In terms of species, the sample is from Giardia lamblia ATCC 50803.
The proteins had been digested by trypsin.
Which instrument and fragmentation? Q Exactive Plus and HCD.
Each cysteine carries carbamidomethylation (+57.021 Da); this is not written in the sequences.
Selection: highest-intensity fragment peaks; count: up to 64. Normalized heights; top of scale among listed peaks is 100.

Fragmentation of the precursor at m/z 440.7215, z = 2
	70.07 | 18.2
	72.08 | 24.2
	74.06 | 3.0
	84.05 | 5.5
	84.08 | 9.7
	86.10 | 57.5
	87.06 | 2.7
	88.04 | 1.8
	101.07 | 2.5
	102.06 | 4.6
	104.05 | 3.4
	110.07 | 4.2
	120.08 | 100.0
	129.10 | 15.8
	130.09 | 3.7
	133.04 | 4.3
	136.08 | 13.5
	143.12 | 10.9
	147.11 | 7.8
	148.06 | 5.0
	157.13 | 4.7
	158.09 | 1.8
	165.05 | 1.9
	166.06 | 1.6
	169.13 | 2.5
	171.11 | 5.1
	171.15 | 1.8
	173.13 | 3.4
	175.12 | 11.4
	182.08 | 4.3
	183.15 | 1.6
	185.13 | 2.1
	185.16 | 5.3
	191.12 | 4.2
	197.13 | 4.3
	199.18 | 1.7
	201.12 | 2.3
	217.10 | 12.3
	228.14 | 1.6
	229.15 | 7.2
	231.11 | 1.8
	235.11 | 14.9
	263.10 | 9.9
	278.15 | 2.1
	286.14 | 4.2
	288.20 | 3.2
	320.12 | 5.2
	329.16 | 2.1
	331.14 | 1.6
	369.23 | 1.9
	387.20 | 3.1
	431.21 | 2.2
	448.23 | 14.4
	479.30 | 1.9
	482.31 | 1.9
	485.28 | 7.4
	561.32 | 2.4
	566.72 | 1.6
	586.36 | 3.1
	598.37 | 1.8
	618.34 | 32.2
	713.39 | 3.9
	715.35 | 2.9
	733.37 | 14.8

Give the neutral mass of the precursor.
Multiplying (m/z − 1.00728) by 2 gives a neutral mass of 879.428 Da.

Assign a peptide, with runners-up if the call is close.
FDGICIR
Confidence: confident, 99%

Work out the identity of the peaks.
y(1) = 175.12, y(2) = 288.20, y(3) = 448.23, y(4) = 561.32, y(5) = 618.34, y(6) = 733.37, b(2) = 263.10, b(3) = 320.12, y(1)-NH3 = 158.09, y(3)-NH3 = 431.21, y(6)-H2O = 715.35, a(2) = 235.11, GI-CO internal = 143.12, GI internal = 171.11, DGI internal = 286.14, GIC internal = 331.14, ICI internal = 387.20, imm L/I = 86.10, imm D = 88.04, imm F = 120.08, imm C(cam) = 133.04

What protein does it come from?
Uncharacterized protein (GL50803_0013922, A8BRW1, Giardia intestinalis), residues 984 to 990.

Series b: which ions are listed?
b2 and b3.

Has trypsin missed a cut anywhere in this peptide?
Zero.